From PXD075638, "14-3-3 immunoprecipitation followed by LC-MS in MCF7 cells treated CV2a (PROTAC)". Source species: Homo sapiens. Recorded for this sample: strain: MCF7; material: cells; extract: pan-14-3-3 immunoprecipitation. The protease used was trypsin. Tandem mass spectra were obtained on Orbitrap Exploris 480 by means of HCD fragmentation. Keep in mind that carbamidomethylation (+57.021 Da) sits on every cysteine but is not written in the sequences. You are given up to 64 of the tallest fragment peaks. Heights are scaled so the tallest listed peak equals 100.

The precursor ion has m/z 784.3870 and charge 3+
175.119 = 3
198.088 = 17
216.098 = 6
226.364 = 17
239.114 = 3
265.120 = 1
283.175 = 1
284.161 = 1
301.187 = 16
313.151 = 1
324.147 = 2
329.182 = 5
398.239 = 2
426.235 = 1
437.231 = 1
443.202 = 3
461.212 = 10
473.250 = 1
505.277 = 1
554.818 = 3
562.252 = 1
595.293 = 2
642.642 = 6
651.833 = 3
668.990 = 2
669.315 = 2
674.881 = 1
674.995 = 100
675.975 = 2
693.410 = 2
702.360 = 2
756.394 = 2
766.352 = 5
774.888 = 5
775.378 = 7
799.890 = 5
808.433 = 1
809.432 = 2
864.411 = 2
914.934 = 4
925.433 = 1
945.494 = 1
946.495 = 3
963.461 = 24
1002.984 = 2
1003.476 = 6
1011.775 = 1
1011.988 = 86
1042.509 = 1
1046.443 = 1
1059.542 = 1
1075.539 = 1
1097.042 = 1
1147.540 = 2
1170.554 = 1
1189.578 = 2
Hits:
#1 ASGLPPTESNCEVPRPSTAPQR | firm
Formula: C97H159N31O35S | Theoretical neutral mass: 2350.1336 Da | Bond coverage: 11 of 21 | Stretches of unproven order: A1-S2, S9-E12, P14-R15, P16-Q21
Peak identities: y1 175.119; y7 756.394; y9^2 505.277; y10^2 554.818; y14^2 799.890; y15^2 864.411; y16^2 914.934; y17^2 963.461; y18^2 1011.988; y20^2 1097.042; b3 216.098; b4 329.182; b5 426.235; y18-18^2 1002.984; y18-17^2 1003.476; b3-18 198.088; a4 301.187; a5 398.239